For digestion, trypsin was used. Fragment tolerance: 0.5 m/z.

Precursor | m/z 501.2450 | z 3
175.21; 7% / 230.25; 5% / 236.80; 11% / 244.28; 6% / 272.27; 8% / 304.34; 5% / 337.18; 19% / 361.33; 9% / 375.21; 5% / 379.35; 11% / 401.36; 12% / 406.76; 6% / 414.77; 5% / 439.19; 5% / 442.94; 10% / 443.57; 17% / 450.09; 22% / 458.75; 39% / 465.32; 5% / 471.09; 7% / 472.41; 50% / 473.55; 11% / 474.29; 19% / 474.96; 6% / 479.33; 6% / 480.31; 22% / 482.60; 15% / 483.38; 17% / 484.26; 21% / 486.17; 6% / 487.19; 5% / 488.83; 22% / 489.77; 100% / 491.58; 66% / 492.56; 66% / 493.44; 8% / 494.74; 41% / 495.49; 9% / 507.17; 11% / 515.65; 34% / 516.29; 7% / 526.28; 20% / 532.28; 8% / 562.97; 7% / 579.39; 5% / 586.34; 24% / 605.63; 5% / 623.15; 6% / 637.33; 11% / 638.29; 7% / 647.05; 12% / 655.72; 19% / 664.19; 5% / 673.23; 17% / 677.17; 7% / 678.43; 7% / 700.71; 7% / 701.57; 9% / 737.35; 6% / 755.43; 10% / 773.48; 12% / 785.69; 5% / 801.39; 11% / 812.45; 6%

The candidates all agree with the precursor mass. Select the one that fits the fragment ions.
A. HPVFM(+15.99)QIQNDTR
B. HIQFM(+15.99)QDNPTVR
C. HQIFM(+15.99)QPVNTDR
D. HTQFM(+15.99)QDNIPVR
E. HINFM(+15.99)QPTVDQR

Answer: B (HIQFM(+15.99)QDNPTVR). Matching the b and y ions to the spectrum gives 2 for A, 17 for B, 12 for C, 4 for D and 5 for E.

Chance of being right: 0.99
Peaks accounted for: 472.41 (y4); 458.75 (b7 2+); 515.65 (b8 2+); 586.34 (y5); 488.83 (y8 2+); 526.28 (b4); 337.18 (b5 2+); 673.23 (b5); 401.36 (b6 2+); 379.35 (b3); 801.39 (b6); 236.80 (y4 2+); 473.55 (y4 13C); 495.49 (parent-H2O 3+); 175.21 (y1); 375.21 (y3)